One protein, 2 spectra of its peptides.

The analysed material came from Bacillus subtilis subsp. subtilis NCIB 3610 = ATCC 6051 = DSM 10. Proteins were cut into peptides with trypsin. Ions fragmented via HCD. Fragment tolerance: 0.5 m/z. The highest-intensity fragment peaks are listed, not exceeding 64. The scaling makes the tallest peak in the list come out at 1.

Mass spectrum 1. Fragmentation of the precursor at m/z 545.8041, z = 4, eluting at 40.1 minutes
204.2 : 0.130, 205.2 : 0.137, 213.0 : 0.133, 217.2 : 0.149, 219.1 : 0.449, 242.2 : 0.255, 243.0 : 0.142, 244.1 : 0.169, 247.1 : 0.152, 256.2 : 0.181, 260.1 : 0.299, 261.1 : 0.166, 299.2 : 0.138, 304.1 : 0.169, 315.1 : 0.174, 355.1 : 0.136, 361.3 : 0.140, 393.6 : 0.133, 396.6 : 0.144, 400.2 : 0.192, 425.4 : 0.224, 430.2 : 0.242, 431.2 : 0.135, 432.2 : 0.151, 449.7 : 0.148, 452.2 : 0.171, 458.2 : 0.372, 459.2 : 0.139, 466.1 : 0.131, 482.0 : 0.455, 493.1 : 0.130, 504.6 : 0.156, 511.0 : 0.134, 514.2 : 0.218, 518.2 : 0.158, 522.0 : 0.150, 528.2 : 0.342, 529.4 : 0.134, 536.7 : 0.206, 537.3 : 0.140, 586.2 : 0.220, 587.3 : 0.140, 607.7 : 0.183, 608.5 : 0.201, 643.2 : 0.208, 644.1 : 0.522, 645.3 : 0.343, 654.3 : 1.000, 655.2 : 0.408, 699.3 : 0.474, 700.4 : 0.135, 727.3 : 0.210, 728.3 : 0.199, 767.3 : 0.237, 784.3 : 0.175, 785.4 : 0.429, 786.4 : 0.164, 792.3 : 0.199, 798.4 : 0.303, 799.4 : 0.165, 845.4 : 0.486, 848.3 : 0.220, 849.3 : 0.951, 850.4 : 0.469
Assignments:
304.1  y(2) +ER
458.2  y(4) +PG
586.2  y(5) +K
699.3  y(6) +I
798.4  y(7) +V
607.7  y(11) 2+
643.2  y(12) 2+ +A
256.2  b(2) +RV
452.2  b(4) +PV
654.3  b(6) +SD
767.3  b(7) +L
459.2  y(4) 13C
655.2  b(6) 13C
700.4  y(6) 13C
799.4  y(7) 13C
Suggested sequence: RVPVSDLQAGDMIVIKPGER
Match confidence: 99%

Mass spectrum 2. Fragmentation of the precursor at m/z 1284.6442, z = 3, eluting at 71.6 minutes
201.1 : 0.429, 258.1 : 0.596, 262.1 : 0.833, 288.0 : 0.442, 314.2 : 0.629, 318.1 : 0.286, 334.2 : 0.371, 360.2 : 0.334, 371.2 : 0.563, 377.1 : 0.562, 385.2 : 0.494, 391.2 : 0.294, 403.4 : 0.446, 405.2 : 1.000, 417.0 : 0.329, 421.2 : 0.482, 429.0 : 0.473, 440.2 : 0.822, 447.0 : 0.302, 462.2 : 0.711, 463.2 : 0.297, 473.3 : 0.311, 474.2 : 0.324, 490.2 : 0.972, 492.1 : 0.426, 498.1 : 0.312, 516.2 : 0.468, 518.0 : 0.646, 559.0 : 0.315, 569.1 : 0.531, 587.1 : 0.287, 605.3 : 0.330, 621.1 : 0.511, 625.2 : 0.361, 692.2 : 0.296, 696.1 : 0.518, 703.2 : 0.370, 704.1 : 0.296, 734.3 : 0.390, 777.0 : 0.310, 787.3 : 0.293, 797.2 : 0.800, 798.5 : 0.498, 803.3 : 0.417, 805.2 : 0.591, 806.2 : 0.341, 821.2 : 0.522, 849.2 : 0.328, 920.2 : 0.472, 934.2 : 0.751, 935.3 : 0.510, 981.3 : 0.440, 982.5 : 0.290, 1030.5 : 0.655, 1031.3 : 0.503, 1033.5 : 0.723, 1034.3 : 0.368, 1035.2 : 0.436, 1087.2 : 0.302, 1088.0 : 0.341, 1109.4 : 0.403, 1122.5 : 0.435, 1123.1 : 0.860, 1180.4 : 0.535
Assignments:
262.1  y(2) +SR
391.2  y(3) +E
462.2  y(4) +A
625.2  y(5) +Y
696.1  y(6) +A
797.2  y(7) +T
981.3  y(9) +AI
1109.4  y(10) +Q
1180.4  y(11) +A
1030.5  y(19) 2+
1087.2  y(20) 2+ +I
1122.5  y(21) 2+ +A
371.2  b(4)
518.0  b(5) +F
605.3  b(6) +S
734.3  b(7) +E
805.2  b(8) +A
934.2  b(9) +E
1033.5  b(10) +V
587.1  b(6)-H2O
787.3  b(8)-H2O
463.2  y(4) 13C
806.2  b(8) 13C
935.3  b(9) 13C
982.5  y(9) 13C
1034.3  b(10) 13C
Suggested sequence: IAEGFSEAEVLEAVYAIETQSSHPLAQAITAYAESR
Match confidence: 99%

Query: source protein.
Zinc-transporting ATPase (zosA, O31688).

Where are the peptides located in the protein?
RVPVSDLQAGDMIVIKPGER (150-169), IAEGFSEAEVLEAVYAIETQSSHPLAQAITAYAESR (354-389).

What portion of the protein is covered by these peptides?
The peptides include 56 of the 637 residues of the protein (9%).